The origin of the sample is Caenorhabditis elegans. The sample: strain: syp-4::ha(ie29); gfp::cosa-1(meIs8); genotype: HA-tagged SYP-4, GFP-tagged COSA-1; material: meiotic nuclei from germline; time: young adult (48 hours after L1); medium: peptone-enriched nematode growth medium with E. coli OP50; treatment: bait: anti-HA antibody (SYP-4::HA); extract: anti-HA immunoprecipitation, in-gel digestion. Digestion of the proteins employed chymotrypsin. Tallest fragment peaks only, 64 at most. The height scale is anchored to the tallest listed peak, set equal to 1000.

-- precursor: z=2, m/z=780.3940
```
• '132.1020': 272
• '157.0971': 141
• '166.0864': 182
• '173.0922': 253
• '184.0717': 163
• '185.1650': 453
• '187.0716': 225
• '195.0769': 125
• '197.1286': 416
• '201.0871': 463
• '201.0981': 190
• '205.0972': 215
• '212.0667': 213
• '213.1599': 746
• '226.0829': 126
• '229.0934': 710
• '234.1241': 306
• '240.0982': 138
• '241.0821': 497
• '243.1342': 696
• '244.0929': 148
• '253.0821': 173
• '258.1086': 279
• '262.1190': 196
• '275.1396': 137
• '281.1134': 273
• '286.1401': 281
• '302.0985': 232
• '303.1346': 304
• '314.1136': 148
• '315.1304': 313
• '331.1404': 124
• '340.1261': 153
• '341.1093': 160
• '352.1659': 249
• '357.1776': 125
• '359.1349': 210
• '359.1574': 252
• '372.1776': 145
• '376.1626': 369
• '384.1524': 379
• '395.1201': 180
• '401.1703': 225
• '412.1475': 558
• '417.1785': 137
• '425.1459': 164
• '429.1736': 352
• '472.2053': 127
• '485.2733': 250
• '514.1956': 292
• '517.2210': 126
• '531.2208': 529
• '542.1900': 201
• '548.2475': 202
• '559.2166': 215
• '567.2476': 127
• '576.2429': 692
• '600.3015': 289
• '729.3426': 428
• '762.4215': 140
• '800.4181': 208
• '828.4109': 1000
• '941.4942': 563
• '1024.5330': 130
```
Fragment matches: 132.1020 -> y1; 485.2733 -> b5; 600.3015 -> b6; 729.3426 -> b7; 828.4109 -> b8; 941.4942 -> b9; 243.1342 -> y2-H2O; 372.1776 -> y3-H2O; 1024.5330 -> b10-H2O; 800.4181 -> a8; 244.0929 -> internal GAD; 286.1401 -> internal DLG; 357.1776 -> internal DLGA; 359.1574 -> internal TQE
Candidate: KDLGADEVITQEEL
Probability correct: 90%
Modified residues: none; Explained intensity: 26%; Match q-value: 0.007; Source protein: Enoyl-[acyl-carrier-protein] reductase, mitochondrial (W09H1.5, O45903); Protein positions: 204-217; Organism: Caenorhabditis elegans; Precursor neutral mass: 1558.773 Da; Residues whose order the peaks leave open: K1-A5, T10-E13